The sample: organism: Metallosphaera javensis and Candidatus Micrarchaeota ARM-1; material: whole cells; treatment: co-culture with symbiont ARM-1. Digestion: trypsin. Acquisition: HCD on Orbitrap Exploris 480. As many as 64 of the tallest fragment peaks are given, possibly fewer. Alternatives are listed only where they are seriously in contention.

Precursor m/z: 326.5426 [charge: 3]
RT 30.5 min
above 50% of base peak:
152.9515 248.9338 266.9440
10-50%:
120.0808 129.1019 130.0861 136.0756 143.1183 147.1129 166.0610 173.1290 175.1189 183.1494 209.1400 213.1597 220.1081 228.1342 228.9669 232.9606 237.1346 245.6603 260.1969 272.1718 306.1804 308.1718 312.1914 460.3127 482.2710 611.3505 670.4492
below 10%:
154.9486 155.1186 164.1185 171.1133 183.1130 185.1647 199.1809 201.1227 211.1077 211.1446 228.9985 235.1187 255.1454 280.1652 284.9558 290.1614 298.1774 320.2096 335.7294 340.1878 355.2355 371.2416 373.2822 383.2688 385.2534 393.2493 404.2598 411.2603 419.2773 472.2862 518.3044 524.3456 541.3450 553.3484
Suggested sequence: AVHPISLLK (prob. 99%)
Elemental formula: C46H80N12O11
Calculated monoisotopic mass: 976.6070 Da
Precursor mass error: -1.0 ppm
Explained intensity: 23%
Bonds covered: 6 of 8
Precursor neutral mass: 976.606 Da
Fragment matches:
  147.1129 y1
  260.1969 y2
  373.2822 y3
  460.3127 y4
  670.4492 y6
  335.7294 y6(2+)
  404.2598 y7(2+)
  171.1133 b2
  308.1718 b3
  518.3044 b5
  129.1019 y1-H2O
  130.0861 y1-NH3
  290.1614 b3-H2O
  143.1183 a2